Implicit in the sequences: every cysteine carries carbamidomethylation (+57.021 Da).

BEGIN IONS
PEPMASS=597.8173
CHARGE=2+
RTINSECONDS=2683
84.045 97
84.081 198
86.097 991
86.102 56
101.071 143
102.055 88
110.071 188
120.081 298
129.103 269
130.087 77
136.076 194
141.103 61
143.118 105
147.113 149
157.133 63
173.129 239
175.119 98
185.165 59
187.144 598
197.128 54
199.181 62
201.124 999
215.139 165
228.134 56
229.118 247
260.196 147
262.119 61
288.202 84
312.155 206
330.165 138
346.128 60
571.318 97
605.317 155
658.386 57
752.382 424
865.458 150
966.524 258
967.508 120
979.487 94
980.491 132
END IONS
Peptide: DITIFSEELK
Confidence: almost certain
Theoretical neutral mass: 1193.6180 Da
Precursor error: +1.7 ppm
Explained intensity: 70%
Bonds covered: 6 of 9
From protein: UPF0237 protein ANACAC_01813 (ANACAC_01813, B0ME20)
Species: Anaerostipes caccae
Labelled peaks: 147.113 (y1) | 260.196 (y2) | 605.317 (y5) | 752.382 (y6) | 865.458 (y7) | 229.118 (b2) | 330.165 (b3) | 129.103 (y1-H2O) | 130.087 (y1-NH3) | 312.155 (b3-H2O) | 201.124 (a2) | 187.144 (internal IT-CO) | 197.128 (internal IT-H2O) | 215.139 (internal IT) | 84.045 (immonium E-H2O) | 84.081 (immonium K-NH3) | 86.097 (immonium L/I) | 102.055 (immonium E) | 120.081 (immonium F)

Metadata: The study covers Anaerostipes caccae and Pseudoramibacter alactolyticus. Recorded for this sample: material: cells; time: mid-exponential phase. Peptides were generated by digestion with trypsin. Acquisition: HCD on Q Exactive.